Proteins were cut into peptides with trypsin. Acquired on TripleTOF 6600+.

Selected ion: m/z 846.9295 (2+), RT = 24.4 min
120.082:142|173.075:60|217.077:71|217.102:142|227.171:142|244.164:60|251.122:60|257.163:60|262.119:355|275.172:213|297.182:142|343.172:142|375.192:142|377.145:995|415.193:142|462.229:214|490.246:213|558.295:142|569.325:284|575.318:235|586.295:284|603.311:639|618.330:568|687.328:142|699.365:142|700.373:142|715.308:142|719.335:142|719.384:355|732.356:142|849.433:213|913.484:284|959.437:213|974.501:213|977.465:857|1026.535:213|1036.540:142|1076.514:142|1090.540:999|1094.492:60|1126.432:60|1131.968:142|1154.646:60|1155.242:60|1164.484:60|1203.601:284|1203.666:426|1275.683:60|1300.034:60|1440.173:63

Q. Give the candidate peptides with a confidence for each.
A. FNDLLIEETPVM[Oxidation]QK
Confidence: 0.99

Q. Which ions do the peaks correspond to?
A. imm. F 120.082, y2-H2O 257.163, b2 262.119, y2 275.172, b3 377.145, a5 575.318, b5-NH3 586.295, b5 603.311, y5 618.330, b6-NH3 699.365, y6 719.384, y8-H2O 959.437, b8 974.501, y8 977.465, y9 1090.540

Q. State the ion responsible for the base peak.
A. Peak m/z 1090.540 -> y9: the last 9 residues (IEETPVMQK), charge 1+.